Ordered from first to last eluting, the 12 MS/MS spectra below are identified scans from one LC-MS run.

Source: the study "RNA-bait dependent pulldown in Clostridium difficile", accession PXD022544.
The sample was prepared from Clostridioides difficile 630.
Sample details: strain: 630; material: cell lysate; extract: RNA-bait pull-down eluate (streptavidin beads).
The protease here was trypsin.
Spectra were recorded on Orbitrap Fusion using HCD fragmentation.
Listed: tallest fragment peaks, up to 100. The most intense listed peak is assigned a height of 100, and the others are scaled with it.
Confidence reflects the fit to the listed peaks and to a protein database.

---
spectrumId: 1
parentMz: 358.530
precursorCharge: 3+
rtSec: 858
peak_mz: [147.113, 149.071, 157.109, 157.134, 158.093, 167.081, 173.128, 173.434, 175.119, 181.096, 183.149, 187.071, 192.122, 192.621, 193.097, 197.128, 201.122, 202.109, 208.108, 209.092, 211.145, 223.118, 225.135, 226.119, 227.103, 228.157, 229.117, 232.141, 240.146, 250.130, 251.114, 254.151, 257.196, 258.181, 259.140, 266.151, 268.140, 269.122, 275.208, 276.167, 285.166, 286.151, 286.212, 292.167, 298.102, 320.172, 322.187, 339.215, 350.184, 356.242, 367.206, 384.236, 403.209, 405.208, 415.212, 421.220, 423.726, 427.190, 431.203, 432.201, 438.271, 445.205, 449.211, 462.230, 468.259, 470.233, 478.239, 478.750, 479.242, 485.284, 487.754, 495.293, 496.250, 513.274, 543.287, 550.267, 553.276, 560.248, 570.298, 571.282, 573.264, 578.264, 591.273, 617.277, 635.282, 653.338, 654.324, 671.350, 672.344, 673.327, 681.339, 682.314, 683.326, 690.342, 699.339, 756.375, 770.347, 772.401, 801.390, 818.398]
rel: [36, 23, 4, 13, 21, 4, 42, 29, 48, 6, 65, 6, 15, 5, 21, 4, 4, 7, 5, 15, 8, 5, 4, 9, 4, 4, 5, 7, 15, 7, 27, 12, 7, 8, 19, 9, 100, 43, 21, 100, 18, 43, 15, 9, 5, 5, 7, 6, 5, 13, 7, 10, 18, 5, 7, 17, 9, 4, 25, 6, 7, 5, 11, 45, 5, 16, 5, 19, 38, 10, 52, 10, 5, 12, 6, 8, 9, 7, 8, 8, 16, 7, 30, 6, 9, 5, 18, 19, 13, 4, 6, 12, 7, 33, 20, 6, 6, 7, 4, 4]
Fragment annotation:
- 175.119: y1
- 276.167: y2
- 405.208: y3
- 462.230: y4
- 591.273: y5
- 690.342: y6
- 423.726: y7^2+
- 487.754: y8^2+
- 384.236: b3
- 192.621: b3^2+
- 157.109: y1-18
- 158.093: y1-17
- 259.140: y2-17
- 445.205: y4-17
- 573.264: y5-18
- 415.212: y7-17^2+
- 478.750: y8-18^2+
- 479.242: y8-17^2+
- 367.206: b3-17
- 356.242: a3
- 513.274: int(QRVE)
Shortlist:
1. VQRVEGETR - 99%
Protein's organism: Clostridioides difficile

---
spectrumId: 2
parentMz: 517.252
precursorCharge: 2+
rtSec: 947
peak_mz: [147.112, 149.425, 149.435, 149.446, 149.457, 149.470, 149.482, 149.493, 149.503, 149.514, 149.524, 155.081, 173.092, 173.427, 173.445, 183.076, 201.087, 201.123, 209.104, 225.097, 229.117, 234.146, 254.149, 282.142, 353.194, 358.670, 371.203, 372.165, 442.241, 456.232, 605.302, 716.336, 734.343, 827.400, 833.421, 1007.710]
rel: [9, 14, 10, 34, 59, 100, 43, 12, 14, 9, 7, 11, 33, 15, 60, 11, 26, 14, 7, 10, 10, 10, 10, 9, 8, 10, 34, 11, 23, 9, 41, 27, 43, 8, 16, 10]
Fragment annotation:
- 147.112: y1
- 234.146: y2
- 371.203: y3
- 442.241: y4
- 605.302: y5
- 734.343: y6
- 833.421: y7
- 201.087: b2
- 353.194: y3-18
- 716.336: y6-18
- 358.670: y6-18^2+
- 183.076: b2-18
- 282.142: b3-18
- 173.092: a2
- 372.165: int(YAH)
Shortlist:
1. EAVEYAHSK - 99%
Protein's organism: Clostridioides difficile

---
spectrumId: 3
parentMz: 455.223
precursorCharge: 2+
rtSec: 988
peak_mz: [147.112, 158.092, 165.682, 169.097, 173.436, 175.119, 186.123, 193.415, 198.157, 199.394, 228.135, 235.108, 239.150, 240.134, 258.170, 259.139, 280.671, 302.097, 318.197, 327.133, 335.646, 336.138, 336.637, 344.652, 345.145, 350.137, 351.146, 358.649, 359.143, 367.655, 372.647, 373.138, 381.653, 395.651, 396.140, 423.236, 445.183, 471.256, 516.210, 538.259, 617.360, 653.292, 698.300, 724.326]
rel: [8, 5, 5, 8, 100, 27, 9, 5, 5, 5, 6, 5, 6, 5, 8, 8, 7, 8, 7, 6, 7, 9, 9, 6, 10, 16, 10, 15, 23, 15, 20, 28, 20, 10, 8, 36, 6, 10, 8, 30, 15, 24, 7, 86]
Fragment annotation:
- 175.119: y1
- 423.236: y3
- 538.259: y4
- 653.292: y5
- 724.326: y6
- 186.123: b2
- 158.092: y1-17
- 259.139: y2-17
- 169.097: b2-17
- 239.150: b3-18
- 240.134: b3-17
- 235.108: b5-18^2+
- 302.097: int(ADD)
Shortlist:
1. GKADDFTR - 99%
Protein's organism: Clostridioides difficile

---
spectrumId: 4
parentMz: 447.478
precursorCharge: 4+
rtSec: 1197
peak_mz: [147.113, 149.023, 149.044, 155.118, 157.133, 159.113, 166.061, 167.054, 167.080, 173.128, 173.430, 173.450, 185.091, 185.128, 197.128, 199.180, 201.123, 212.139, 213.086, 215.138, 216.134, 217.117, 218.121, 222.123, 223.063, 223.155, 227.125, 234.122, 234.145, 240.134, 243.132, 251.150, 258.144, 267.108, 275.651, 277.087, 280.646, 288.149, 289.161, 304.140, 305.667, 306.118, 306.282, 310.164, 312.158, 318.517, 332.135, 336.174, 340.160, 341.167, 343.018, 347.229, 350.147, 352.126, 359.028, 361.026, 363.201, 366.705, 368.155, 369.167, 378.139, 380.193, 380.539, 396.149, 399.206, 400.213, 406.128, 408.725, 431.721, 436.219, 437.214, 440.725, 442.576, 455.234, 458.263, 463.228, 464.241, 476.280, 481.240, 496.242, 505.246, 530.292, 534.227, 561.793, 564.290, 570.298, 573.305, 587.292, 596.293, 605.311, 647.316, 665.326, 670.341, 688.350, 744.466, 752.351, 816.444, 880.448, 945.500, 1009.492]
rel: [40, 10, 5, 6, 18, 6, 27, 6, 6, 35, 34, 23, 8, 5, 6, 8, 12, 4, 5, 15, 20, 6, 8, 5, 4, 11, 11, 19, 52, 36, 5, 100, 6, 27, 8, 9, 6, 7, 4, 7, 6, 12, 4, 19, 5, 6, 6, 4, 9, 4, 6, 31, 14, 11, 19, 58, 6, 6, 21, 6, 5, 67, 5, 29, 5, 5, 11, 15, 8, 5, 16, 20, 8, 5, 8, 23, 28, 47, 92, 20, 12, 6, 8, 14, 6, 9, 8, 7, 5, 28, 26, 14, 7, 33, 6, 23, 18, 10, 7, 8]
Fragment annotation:
- 147.113: y1
- 234.145: y2
- 347.229: y3
- 605.311: y5
- 752.351: y6
- 880.448: y7
- 440.725: y7^2+
- 1009.492: y8
- 505.246: y8^2+
- 561.793: y9^2+
- 436.219: y11^3+
- 251.150: b2
- 380.193: b3
- 481.240: b4
- 665.326: b6
- 216.134: y2-18
- 217.117: y2-17
- 458.263: y4-18
- 688.350: y6-64
- 816.444: y7-64
- 408.725: y7-64^2+
- 431.721: y7-18^2+
- 496.242: y8-18^2+
- 596.293: y10-18^2+
- 463.228: b4-18
- 280.646: b5-18^2+
- 647.316: b6-18
- 223.155: a2
- 167.080: int(PS-18)
- 173.128: int(SL-28)
- 185.091: int(PS)
- 201.123: int(SL)
- 215.138: int(LE-28)
- 240.134: int(EK-18)
- 243.132: int(LE)
- 258.144: int(EK)
- 267.108: int(HE)
- 277.087: int(M[Oxidation]E)
- 350.147: int(HET-18)
- 368.155: int(HET)
- 406.128: int(M[Oxidation]EE)
Shortlist:
1. IHETPSLEKM[Oxidation]EELSK - 99%
Protein's organism: Clostridioides difficile

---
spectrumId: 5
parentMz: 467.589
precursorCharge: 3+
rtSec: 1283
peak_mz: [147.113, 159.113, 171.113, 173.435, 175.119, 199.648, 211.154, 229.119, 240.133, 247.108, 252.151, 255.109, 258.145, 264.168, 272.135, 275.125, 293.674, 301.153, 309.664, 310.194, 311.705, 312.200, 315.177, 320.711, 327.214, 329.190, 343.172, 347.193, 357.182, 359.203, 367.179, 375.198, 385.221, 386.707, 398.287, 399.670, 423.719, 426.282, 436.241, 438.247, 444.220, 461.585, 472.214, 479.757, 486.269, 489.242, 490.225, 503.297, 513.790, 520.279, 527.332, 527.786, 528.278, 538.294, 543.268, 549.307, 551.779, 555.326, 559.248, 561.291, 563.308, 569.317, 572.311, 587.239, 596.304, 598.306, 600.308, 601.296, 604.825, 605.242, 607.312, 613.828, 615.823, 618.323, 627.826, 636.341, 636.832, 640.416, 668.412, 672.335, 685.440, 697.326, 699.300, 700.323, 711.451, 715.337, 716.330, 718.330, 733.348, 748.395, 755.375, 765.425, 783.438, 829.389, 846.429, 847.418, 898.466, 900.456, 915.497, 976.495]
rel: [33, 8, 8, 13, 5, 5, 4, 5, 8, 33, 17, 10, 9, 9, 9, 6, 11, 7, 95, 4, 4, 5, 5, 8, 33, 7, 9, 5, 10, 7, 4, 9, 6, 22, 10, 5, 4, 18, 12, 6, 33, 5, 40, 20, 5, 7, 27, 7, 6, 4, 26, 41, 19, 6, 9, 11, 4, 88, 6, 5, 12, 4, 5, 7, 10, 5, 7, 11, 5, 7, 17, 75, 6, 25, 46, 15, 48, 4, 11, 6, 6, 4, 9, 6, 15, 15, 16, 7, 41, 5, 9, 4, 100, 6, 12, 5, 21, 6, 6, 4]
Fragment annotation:
- 147.113: y1
- 347.193: y3
- 503.297: y4
- 252.151: y4^2+
- 618.323: y5
- 309.664: y5^2+
- 733.348: y6
- 367.179: y6^2+
- 846.429: y7
- 423.719: y7^2+
- 615.823: y10^2+
- 171.113: b2
- 327.214: b3
- 426.282: b4
- 555.326: b5
- 668.412: b6
- 783.438: b7
- 898.466: b8
- 527.786: b9^2+
- 563.308: b10^2+
- 627.826: b11^2+
- 258.145: y2-18
- 486.269: y4-17
- 600.308: y5-18
- 601.296: y5-17
- 301.153: y5-17^2+
- 715.337: y6-18
- 607.312: y10-17^2+
- 538.294: b5-17
- 765.425: b7-18
- 398.287: a4
- 527.332: a5
- 640.416: a6
- 461.585: parent-18^3+
- 229.119: int(VE)
- 272.135: int(DR)
- 343.172: int(DRA)
- 385.221: int(RVE)
- 472.214: int(DRAE)
Shortlist:
1. GIRVELDDRAEK - 99%
Protein's organism: Clostridioides difficile

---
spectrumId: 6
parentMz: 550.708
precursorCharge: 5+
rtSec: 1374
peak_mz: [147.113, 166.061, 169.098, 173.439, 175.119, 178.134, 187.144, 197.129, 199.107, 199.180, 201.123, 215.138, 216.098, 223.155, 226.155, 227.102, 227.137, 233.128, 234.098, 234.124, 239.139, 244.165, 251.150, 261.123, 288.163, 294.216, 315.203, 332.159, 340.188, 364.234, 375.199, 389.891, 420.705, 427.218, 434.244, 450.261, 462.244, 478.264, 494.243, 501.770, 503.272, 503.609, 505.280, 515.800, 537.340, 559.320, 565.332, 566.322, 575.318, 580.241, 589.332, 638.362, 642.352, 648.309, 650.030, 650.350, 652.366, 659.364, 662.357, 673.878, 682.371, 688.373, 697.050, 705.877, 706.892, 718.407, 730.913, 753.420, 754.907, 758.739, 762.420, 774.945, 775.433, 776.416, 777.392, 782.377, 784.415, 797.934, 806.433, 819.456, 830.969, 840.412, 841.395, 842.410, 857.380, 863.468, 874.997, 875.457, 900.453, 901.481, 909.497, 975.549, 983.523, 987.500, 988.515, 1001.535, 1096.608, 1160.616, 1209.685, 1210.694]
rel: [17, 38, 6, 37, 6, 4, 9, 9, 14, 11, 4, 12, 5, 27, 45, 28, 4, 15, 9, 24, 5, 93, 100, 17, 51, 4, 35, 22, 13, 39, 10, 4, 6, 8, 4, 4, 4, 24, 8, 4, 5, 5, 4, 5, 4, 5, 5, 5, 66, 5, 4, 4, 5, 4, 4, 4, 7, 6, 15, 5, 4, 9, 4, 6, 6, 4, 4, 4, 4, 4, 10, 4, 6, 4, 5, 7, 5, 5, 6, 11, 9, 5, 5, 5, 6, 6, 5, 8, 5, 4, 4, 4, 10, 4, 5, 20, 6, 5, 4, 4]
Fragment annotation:
- 147.113: y1
- 244.165: y2
- 315.203: y3
- 478.264: y4
- 575.318: y5
- 288.163: y5^2+
- 662.357: y6
- 775.433: y7
- 1001.535: y9
- 251.150: b2
- 364.234: b3
- 762.420: b13^2+
- 874.997: b15^2+
- 226.155: y2-18
- 227.137: y2-17
- 983.523: y9-18
- 819.456: y15-18^2+
- 589.332: b10-18^2+
- 753.420: b13-18^2+
- 223.155: a2
- 169.098: int(AP)
- 187.144: int(TI-28)
- 197.129: int(TI-18)
- 199.107: int(PE-28)
- 201.123: int(IS)
- 215.138: int(TI)
- 216.098: int(SQ)
- 227.102: int(PE)
- 233.128: int(PY-28)
- 261.123: int(PY)
- 332.159: int(PYA)
- 340.188: int(PEL)
- 427.218: int(PELS)
- 565.332: int(PKPEL)
- 652.366: int(PKPELS)
Shortlist:
1. IHILGEM[Oxidation]RKTISQPKPELSPYAPK - 90%
Protein's organism: Clostridioides difficile

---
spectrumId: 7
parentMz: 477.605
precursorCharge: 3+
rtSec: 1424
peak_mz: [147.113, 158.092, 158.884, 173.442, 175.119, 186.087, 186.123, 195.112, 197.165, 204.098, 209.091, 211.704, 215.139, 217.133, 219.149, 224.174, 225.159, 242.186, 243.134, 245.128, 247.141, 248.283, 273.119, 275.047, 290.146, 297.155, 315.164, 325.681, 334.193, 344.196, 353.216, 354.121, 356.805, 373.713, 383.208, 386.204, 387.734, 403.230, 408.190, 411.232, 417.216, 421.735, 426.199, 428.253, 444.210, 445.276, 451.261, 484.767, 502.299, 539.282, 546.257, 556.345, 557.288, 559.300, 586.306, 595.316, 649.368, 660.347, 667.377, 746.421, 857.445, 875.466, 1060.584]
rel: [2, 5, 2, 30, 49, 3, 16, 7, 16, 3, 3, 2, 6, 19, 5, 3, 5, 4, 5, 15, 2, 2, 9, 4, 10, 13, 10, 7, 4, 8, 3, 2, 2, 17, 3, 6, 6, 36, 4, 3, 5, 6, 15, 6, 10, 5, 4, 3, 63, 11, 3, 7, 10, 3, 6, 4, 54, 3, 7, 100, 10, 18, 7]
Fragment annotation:
- 175.119: y1
- 290.146: y2
- 403.230: y3
- 502.299: y4
- 649.368: y5
- 746.421: y6
- 373.713: y6^2+
- 875.466: y7
- 1060.584: y9
- 595.316: y10^2+
- 242.186: b2
- 428.253: b4
- 556.345: b5
- 158.092: y1-17
- 273.119: y2-17
- 386.204: y3-17
- 857.445: y7-18
- 586.306: y10-18^2+
- 224.174: b2-18
- 225.159: b2-17
- 353.216: b3-18
- 667.377: b6-18
- 334.193: b6-18^2+
- 383.208: b7-17^2+
- 186.123: int(GK)
- 215.139: int(IE-28)
- 217.133: int(PF-28)
- 243.134: int(IE)
- 245.128: int(PF)
- 297.155: int(EGK-18)
- 315.164: int(EGK)
- 344.196: int(PFV)
- 444.210: int(EGKE)
Shortlist:
1. KIEGKEPFVLDR - 99%
Protein's organism: Clostridioides difficile

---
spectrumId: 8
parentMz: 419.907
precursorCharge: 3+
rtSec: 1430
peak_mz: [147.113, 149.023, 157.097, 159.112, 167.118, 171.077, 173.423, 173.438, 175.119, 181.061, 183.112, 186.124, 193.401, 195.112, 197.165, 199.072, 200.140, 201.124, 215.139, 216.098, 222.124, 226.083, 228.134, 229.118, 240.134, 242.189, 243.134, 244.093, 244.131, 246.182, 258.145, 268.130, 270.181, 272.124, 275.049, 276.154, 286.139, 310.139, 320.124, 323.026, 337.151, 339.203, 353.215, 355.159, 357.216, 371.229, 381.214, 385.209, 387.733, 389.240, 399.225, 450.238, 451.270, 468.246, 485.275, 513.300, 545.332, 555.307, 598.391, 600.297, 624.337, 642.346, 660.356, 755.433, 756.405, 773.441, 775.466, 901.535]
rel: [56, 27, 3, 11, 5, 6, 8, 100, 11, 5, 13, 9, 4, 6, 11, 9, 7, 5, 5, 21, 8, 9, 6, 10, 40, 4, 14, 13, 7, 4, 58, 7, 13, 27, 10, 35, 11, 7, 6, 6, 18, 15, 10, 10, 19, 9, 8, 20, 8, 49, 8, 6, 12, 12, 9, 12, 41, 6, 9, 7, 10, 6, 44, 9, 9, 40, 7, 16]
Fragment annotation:
- 147.113: y1
- 276.154: y2
- 389.240: y3
- 545.332: y5
- 660.356: y6
- 773.441: y7
- 901.535: y8
- 451.270: y8^2+
- 228.134: b2
- 485.275: b4
- 258.145: y2-18
- 371.229: y3-18
- 642.346: y6-18
- 755.433: y7-18
- 756.405: y7-17
- 468.246: b4-17
- 200.140: a2
- 157.097: int(GV)
- 201.124: int(LD-28)
- 215.139: int(LE-28)
- 216.098: int(NE-28)
- 226.083: int(NE-18)
- 229.118: int(LD)
- 243.134: int(LE)
- 244.093: int(NE)
- 270.181: int(GVL)
- 272.124: int(DGV)
- 286.139: int(LDG)
- 385.209: int(LDGV)
- 399.225: int(GVLE)
Shortlist:
1. INEKLDGVLEK - 99%
Protein's organism: Clostridioides difficile

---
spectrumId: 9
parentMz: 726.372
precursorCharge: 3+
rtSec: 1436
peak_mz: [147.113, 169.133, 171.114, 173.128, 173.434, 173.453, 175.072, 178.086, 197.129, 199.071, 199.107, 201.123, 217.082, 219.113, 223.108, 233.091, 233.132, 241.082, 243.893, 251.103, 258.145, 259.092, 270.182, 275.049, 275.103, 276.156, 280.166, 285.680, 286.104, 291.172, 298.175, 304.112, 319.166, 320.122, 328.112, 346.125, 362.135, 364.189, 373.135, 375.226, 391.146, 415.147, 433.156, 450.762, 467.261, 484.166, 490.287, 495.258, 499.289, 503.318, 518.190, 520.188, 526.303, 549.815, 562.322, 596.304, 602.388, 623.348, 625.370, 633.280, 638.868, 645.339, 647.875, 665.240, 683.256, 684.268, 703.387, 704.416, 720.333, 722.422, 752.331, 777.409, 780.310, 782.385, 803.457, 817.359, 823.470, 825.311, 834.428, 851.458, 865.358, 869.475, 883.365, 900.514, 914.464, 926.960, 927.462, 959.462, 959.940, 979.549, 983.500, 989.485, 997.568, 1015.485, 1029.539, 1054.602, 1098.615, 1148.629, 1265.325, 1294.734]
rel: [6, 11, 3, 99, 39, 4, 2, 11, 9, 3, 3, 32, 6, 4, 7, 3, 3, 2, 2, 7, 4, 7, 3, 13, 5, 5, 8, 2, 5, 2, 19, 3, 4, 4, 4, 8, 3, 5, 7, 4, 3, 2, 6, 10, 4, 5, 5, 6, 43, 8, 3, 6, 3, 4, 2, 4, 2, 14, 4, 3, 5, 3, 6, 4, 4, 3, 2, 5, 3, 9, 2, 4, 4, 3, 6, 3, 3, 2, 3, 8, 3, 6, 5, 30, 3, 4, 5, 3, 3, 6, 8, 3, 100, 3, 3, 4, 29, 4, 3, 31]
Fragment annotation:
- 147.113: y1
- 276.156: y2
- 375.226: y3
- 503.318: y4
- 602.388: y5
- 803.457: y7
- 900.514: y8
- 450.762: y8^2+
- 997.568: y9
- 499.289: y9^2+
- 1098.615: y10
- 549.815: y10^2+
- 1294.734: y12
- 647.875: y12^2+
- 201.123: b2
- 364.189: b3
- 883.365: b8
- 258.145: y2-18
- 979.549: y9-18
- 490.287: y9-18^2+
- 638.868: y12-18^2+
- 703.387: y13-18^2+
- 865.358: b8-18
- 173.128: a2
- 169.133: int(PV-28)
- 171.114: int(TP-28)
- 175.072: int(SS)
- 197.129: int(PV)
- 199.071: int(SE-18)
- 199.107: int(TP)
- 217.082: int(SE)
- 223.108: int(YS-28)
- 233.091: int(YS-18)
- 241.082: int(EE-18)
- 251.103: int(YS)
- 259.092: int(EE)
- 280.166: int(PVT-18)
- 286.104: int(SSE-18)
- 298.175: int(PVT)
- 304.112: int(SSE)
- 328.112: int(SEE-18)
- 346.125: int(SEE)
- 391.146: int(SSSE)
- 433.156: int(SSEE)
- 495.258: int(PPSNV)
- 526.303: int(PSNVK)
- 623.348: int(PPSNVK)
- 625.370: int(PSNVKV)
Shortlist:
1. SLYSSSEEPVTPPSNVKVEK - 99%
Protein's organism: Clostridioides difficile

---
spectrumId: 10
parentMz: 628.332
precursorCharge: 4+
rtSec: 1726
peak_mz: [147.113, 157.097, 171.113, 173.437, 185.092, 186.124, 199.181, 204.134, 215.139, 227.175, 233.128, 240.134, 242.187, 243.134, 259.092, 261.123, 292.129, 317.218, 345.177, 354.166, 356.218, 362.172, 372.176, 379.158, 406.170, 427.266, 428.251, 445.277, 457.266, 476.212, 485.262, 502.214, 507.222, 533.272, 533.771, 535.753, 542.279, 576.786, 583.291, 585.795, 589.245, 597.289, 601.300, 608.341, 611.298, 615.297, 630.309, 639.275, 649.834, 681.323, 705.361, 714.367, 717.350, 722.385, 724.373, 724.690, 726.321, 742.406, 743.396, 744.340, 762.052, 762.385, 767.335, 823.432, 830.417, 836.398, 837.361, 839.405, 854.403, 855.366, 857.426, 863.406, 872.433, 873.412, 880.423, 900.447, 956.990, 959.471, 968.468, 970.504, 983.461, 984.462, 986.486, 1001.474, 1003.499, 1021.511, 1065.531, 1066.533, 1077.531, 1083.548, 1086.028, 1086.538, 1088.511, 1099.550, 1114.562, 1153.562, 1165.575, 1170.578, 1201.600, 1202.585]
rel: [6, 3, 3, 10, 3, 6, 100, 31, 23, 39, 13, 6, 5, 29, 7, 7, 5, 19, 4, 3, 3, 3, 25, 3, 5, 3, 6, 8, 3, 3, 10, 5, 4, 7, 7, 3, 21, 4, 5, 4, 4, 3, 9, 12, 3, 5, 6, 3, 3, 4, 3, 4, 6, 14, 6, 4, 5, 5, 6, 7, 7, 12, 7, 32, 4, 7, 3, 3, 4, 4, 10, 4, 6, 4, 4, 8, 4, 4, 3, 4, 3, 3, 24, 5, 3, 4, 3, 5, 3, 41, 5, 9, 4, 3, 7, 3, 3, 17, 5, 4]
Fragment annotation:
- 147.113: y1
- 204.134: y2
- 317.218: y3
- 445.277: y4
- 608.341: y5
- 722.385: y6
- 823.432: y7
- 986.486: y8
- 1083.548: y9
- 542.279: y9^2+
- 1170.578: y10
- 585.795: y10^2+
- 649.834: y11^2+
- 714.367: y12^2+
- 836.398: y14^2+
- 900.447: y15^2+
- 956.990: y16^2+
- 1021.511: y17^2+
- 1086.028: y18^2+
- 762.052: y19^3+
- 227.175: b2
- 186.124: y2-18
- 427.266: y4-18
- 428.251: y4-17
- 705.361: y6-17
- 1065.531: y9-18
- 1066.533: y9-17
- 533.272: y9-18^2+
- 533.771: y9-17^2+
- 1153.562: y10-17
- 576.786: y10-18^2+
- 199.181: a2
- 157.097: int(SP-28)
- 171.113: int(IG)
- 185.092: int(SP)
- 215.139: int(LE-28)
- 233.128: int(PY-28)
- 242.187: int(LK)
- 243.134: int(LE)
- 259.092: int(EE)
- 261.123: int(PY)
- 292.129: int(YQ)
- 345.177: int(EKS)
- 354.166: int(LEE-18)
- 356.218: int(LLE)
- 362.172: int(PYT)
- 372.176: int(LEE)
- 406.170: int(NYQ)
- 476.212: int(PYTN)
- 485.262: int(LLEE)
- 502.214: int(KEDE)
- 507.222: int(TNYQ)
- 639.275: int(PYTNY)
- 767.335: int(PYTNYQ)
- 762.385: y19^3+ isotope
- 1086.538: y18^2+ isotope
Shortlist:
1. LLLEELKEDEKSPYTNYQIGK - 99%
Protein's organism: Clostridioides difficile

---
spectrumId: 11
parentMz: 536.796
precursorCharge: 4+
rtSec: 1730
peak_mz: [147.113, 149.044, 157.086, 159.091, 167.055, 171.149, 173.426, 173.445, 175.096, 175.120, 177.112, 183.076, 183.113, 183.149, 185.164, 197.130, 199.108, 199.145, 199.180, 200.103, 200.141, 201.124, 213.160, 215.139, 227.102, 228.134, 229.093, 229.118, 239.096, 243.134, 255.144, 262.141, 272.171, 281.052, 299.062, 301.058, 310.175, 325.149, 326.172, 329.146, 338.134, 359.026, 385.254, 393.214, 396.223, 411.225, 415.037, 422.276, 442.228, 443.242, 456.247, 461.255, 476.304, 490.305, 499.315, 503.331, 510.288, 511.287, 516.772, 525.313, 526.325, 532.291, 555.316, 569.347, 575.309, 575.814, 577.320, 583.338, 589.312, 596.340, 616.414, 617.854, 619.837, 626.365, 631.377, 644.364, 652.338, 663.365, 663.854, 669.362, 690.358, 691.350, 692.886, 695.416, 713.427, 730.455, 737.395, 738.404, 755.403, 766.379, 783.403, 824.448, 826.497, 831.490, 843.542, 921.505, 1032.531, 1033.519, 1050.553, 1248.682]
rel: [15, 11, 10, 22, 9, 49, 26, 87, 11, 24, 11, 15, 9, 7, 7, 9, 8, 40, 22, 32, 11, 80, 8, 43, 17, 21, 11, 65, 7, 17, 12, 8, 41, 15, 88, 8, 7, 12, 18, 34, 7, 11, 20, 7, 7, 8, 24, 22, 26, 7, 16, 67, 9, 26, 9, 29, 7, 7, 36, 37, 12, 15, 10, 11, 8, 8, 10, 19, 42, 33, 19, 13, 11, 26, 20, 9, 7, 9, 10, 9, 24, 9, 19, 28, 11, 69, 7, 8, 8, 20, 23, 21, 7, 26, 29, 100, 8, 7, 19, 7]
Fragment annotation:
- 147.113: y1
- 310.175: y2
- 411.225: y3
- 596.340: y5
- 695.416: y6
- 824.448: y7
- 921.505: y8
- 461.255: y8^2+
- 1050.553: y9
- 575.309: y10^2+
- 1248.682: y11
- 738.404: y13^2+
- 200.103: b2
- 329.146: b3
- 442.228: b4
- 555.316: b5
- 669.362: b6
- 783.403: b7
- 393.214: y3-18
- 1032.531: y9-18
- 1033.519: y9-17
- 516.772: y9-18^2+
- 183.076: b2-17
- 652.338: b6-17
- 766.379: b7-17
- 755.403: a7
- 532.291: parent-18^4+
- 326.172: int(VEP)
- 511.287: int(PEVGK)
- 575.814: y10^2+ isotope
Shortlist:
1. AQELINNIVVEPEVGKTYK - 99%
Protein's organism: Clostridioides difficile

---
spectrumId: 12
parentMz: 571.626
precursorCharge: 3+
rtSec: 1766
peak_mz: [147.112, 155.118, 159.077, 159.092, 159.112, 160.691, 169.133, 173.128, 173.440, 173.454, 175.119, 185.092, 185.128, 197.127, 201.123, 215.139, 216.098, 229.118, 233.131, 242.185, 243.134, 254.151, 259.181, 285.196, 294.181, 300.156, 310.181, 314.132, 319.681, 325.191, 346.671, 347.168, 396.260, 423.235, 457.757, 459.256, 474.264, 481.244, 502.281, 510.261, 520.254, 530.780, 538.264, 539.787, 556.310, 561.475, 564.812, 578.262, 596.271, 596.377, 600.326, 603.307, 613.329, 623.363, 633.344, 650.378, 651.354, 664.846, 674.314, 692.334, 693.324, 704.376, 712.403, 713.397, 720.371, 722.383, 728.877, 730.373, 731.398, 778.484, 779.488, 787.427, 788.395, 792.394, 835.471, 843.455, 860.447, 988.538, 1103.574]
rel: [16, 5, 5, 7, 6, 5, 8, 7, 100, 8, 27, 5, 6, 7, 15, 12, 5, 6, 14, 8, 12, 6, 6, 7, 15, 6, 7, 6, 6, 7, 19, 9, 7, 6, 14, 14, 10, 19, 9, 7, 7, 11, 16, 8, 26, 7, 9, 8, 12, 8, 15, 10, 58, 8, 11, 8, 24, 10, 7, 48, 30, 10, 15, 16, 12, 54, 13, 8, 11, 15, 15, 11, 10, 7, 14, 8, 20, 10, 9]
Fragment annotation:
- 147.112: y1
- 310.181: y2
- 481.244: y4
- 692.334: y6
- 346.671: y6^2+
- 229.118: b2
- 300.156: b3
- 538.264: b5
- 651.354: b6
- 722.383: b7
- 835.471: b8
- 578.262: y5-17
- 520.254: b5-18
- 633.344: b6-18
- 704.376: b7-18
- 201.123: a2
- 423.235: int(IAHT)
Shortlist:
1. DIAHTLALADPNGNYK - 99%
Protein's organism: Clostridioides difficile